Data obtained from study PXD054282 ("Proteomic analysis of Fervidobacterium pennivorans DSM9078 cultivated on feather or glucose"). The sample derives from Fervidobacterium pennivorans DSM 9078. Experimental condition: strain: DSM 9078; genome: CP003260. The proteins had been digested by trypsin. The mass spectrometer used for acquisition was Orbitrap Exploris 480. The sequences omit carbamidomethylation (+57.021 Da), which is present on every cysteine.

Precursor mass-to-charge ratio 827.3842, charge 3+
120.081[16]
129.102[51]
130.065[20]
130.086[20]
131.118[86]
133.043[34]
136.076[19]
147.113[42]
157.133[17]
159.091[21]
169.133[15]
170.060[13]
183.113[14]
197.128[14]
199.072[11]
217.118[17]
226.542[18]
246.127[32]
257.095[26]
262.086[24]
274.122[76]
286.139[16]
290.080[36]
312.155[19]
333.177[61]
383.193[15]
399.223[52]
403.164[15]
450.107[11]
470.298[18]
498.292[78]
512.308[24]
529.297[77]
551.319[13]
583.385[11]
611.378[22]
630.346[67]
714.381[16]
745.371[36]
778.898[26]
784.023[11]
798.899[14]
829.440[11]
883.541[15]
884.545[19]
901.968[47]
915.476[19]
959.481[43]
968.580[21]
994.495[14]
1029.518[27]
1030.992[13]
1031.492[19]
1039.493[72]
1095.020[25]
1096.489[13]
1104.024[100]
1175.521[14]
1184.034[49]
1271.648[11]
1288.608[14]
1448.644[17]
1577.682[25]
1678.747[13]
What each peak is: y1 +K at 147.113, y3 +GE at 333.177, y5 +PV at 529.297, y6 +T at 630.346, y7 +D at 745.371, y9 +GI at 915.476, y10 +N at 1029.518, y12 +LE at 1271.648, y13^2+ +R at 714.381, y14^2+ +E at 778.898, y16^2+ +FV at 901.968, y17^2+ +D at 959.481, y18^2+ +C at 1039.493, y19^2+ +E at 1104.024, y20^2+ +C at 1184.034, b2 +IC at 274.122, b3 +E at 403.164, y1-H2O at 129.102, y1-NH3 at 130.086, y19-H2O^2+ at 1095.020, y20-NH3^2+ at 1175.521, a2 at 246.127, internal PV-CO at 169.133, internal PV at 197.128, internal CE-CO at 262.086, internal GID at 286.139, internal CE at 290.080, internal PVGE at 383.193, internal CEC at 450.107, immonium F at 120.081, immonium C(cam) at 133.043
Best candidate: ICECDFVERLENGIDTPVGEK
Assignment confidence: 99%
Also possible: none
PTMs: only the fixed ones
Molecular formula: C104H166N28O38S2
Intensity explained: 61%
Bond coverage: 15 of 20
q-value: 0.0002